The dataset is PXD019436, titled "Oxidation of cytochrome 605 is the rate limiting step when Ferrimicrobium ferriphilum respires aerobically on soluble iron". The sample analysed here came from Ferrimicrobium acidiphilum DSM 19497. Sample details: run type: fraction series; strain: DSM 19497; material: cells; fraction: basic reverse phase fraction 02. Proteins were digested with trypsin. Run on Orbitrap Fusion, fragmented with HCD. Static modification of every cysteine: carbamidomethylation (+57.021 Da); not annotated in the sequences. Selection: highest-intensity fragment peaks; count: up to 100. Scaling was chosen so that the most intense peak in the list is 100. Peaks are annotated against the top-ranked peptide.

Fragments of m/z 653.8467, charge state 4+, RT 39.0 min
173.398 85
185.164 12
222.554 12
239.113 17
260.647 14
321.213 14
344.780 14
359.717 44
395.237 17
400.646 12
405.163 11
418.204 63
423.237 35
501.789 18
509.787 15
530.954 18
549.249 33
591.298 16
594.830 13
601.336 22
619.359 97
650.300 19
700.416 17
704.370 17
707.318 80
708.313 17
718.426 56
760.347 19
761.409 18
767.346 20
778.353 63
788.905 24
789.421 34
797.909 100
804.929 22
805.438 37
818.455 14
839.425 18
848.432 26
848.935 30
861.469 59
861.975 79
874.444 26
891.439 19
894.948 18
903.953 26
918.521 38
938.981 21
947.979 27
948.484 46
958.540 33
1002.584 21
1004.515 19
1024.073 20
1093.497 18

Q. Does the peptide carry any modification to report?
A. No modification to report.

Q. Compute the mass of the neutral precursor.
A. M = (m/z − 1.00728) × 4 = 2611.358 Da.

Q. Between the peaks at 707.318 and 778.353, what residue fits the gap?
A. The gap amounts to 71.035; the matching residue is alanine (A) at residue mass 71.037.

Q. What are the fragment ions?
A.
418.20: y4
549.25: y5 +M
650.30: y6 +T
707.32: y7 +G
778.35: y8 +A
891.44: y9 +L
1004.52: y10 +L
594.83: y12^2 +LA
797.91: y16^2
848.43: y17^2 +T
947.98: y19^2 +AQ
239.11: b2 +HT
423.24: b4 +LA
260.65: b5^2 +P
619.36: b6 +V
718.43: b7 +V
359.72: b7^2
395.24: b8^2 +A
509.79: b10^2 +QT
804.93: b16^2
861.47: b17^2 +L
760.35: y8-18
788.91: y16-18^2
839.43: y17-18^2
903.95: y18-17^2
938.98: y19-18^2
700.42: b7-18
805.44: b16^2 iso1
848.94: y17^2 iso1
861.98: b17^2 iso1
948.48: y19^2 iso1

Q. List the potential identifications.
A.
* HTLAPVVAQTPDGHLALLAGTMGADR [confident]

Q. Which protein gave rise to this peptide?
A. Putative gamma-glutamyltransferase YwrD (ywrD, A0A0D8FZ09), residues 391 to 416.

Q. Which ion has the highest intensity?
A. m/z 797.909 corresponds to y16^2, i.e. the last 16 residues (PDGHLALLAGTMGADR), charge 2+.

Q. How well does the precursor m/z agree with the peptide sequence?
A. Since the calculated m/z is 653.8458, the error works out to +1.4 ppm.

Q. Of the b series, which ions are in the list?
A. b2, b4, b5, b6, b7, b8, b10, b16 and b17.